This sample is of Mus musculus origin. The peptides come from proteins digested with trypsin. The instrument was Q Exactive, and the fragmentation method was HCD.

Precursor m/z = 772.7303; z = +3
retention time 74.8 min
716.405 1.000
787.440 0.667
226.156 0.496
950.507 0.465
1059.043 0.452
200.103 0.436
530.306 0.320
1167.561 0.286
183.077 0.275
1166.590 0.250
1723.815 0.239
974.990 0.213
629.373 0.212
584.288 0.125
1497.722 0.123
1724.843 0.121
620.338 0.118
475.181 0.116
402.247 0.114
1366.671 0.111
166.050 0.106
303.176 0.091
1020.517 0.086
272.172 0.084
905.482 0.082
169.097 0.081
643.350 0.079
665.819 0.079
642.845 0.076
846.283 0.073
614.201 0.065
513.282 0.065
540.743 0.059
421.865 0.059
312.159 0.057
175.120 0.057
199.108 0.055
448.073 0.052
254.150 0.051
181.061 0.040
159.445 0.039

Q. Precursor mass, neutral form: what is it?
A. Multiplying (m/z − 1.00728) by 3 gives a neutral mass of 2315.169 Da.

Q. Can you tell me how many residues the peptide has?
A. Length: 21 residues.

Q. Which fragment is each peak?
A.
  169.10 int PA
  175.12 y_1
  183.08 b_2-NH3
  200.10 b_2
  226.16 int PK
  303.18 y_2
  402.25 y_3
  513.28 y_4-NH3
  530.31 y_4
  620.34 int PAPKPE
  629.37 y_5
  716.41 y_6
  787.44 y_7
  950.51 y_8
  974.99 y_17++
  1059.04 y_19++
  1166.59 y_10
  1366.67 b_13
  1497.72 y_13
  1723.82 y_15

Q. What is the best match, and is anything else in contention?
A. AQPAPKPEPSFSEYASVQVQR 0.99